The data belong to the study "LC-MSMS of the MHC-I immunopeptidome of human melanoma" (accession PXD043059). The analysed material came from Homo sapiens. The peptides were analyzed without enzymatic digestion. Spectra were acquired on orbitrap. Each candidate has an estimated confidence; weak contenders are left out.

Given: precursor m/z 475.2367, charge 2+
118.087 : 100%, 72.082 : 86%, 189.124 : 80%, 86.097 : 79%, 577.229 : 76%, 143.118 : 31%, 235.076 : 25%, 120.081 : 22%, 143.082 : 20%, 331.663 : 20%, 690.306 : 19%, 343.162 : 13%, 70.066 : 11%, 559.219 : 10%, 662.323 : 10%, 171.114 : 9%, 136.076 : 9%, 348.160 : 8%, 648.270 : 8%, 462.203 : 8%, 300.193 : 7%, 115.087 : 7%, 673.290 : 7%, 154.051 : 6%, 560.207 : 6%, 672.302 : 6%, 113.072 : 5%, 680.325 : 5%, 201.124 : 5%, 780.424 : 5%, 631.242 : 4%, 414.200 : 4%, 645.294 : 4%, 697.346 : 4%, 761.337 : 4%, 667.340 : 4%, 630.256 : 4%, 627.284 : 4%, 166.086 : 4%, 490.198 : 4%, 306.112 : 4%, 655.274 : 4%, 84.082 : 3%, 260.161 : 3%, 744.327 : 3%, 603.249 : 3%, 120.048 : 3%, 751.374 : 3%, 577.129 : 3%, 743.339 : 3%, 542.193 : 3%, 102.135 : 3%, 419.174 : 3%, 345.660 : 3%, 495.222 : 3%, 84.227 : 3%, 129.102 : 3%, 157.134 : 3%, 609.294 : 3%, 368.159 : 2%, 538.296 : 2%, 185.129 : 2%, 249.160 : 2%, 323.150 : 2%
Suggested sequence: SM[+15.9949]LNDIAAV 0.99
Molecular formula: C39H68N10O15S; Calculated mass: 948.4586 Da; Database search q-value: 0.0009; From protein: Fatty acid synthase (FASN, P49327)
Ion assignments: 72.082 = imm V, 86.097 = imm L/I, 115.087 = internal AA-CO, 118.087 = y1, 143.082 = internal AA, 157.134 = internal IA-CO, 171.114 = y2-H2O, 185.129 = internal IA, 189.124 = y2, 235.076 = b2, 260.161 = y3, 343.162 = internal LND, 348.160 = b3, 414.200 = internal NDIA, 462.203 = b4, 490.198 = internal M[+15.9949]LND, 559.219 = b5-H2O, 560.207 = b5-NH3, 577.229 = b5, 672.302 = b6-H2O, 673.290 = b6-NH3, 743.339 = b7-H2O, 744.327 = b7-NH3